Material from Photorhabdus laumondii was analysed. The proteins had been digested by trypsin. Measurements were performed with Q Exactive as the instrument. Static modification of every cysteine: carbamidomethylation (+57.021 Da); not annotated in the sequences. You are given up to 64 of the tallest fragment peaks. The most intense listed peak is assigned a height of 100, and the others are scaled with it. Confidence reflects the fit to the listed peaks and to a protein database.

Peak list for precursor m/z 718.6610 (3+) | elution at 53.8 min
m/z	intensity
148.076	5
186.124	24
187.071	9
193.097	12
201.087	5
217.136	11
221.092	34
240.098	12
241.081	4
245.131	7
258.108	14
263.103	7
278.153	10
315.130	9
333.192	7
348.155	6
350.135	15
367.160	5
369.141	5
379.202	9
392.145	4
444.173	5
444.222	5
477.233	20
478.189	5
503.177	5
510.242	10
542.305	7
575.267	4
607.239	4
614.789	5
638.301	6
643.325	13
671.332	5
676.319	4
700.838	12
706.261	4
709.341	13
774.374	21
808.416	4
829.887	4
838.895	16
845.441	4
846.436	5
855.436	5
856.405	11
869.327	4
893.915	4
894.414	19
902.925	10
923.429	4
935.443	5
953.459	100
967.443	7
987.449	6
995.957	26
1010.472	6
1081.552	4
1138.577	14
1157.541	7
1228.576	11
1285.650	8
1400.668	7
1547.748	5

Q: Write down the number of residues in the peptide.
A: Residues: 18.

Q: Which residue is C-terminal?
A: Lysine (K).

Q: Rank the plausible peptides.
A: YGEQEFDFGKPFAQMTMK (prob. 99%)

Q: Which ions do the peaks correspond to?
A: 186.124 (internal-GK), 187.071 (internal-GE), 193.097 (a2), 217.136 (internal-PF-CO), 221.092 (b2), 240.098 (internal-EQ-H2O), 245.131 (internal-PF), 258.108 (internal-EQ), 263.103 (internal-FD), 278.153 (y2), 315.130 (internal-GEQ), 333.192 (internal-FGK), 350.135 (b3), 379.202 (y3), 392.145 (internal-EFD), 444.173 (internal-GEQE), 444.222 (internal-PFAQ), 477.233 (y8^2+), 478.189 (b4), 510.242 (y4), 575.267 (internal-PFAQM), 607.239 (b5), 638.301 (y5), 643.325 (y11^2+), 676.319 (internal-PFAQMT), 700.838 (y12^2+), 709.341 (y6), 774.374 (y13^2+), 829.887 (y14-H2O^2+), 838.895 (y14^2+), 856.405 (y7), 869.327 (b7), 893.915 (y15-H2O^2+), 894.414 (y15-NH3^2+), 902.925 (y15^2+), 935.443 (y8-H2O), 953.459 (y8), 967.443 (y16^2+), 987.449 (y17-NH3^2+), 995.957 (y17^2+), 1081.552 (y9), 1138.577 (y10), 1285.650 (y11), 1400.668 (y12), 1547.748 (y13)

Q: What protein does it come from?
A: Lysine--tRNA ligase (lysS, Q7N1C8), residues 312 to 329.

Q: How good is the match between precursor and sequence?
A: The theoretical m/z is 718.6605, which gives an error of +0.6 ppm.